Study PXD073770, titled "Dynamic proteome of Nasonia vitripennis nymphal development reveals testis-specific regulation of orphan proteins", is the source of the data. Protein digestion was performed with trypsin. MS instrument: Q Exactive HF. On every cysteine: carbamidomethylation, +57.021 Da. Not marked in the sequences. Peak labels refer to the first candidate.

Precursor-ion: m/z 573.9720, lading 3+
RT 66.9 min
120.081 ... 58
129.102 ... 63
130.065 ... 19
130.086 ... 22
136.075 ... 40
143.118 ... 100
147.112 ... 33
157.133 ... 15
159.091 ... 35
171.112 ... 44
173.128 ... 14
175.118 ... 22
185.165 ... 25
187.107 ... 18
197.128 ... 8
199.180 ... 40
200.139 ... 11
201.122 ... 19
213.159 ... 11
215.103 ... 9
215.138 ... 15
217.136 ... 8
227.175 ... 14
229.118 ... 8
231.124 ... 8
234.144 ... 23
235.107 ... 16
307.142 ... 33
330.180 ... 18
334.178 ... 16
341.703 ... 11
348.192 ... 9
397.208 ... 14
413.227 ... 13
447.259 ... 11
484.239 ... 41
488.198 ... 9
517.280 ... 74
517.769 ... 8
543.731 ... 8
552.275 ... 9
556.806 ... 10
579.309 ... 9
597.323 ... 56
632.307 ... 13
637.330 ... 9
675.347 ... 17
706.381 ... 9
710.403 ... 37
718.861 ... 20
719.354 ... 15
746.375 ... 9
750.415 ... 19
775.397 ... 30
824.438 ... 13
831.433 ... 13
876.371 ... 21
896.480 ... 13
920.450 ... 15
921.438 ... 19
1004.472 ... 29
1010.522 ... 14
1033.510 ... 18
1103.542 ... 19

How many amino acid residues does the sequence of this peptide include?
Residue count: 15.

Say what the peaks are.
| m/z | ion |
|---|---|
| 120.081 | imm(F) |
| 129.102 | y1-H2O |
| 130.086 | y1-NH3 |
| 143.118 | a2 |
| 147.112 | y1 |
| 171.112 | b2 |
| 307.142 | y2 |
| 330.180 | int LSF-H2O |
| 334.178 | int SFV |
| 348.192 | int LSF |
| 447.259 | int VLSF |
| 488.198 | int KEDD |
| 517.280 | y4 |
| 552.275 | y9++ |
| 632.307 | y5 |
| 675.347 | y11++ |
| 718.861 | y12++ |
| 775.397 | y13++ |
| 876.371 | y7 |
| 1004.472 | y8 |
| 1103.542 | y9 |

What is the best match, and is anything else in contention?
AVLSFVVKEDDPLCK, probability 0.99
Likely co-fragmented peptide: KHFPSINWLISYSK, 3+, precursor 573.98. Ions: y2 234.144, y3 397.208, b3 413.227, y4 484.239, y5 597.323, y6 710.403, b7 824.438, b8 1010.522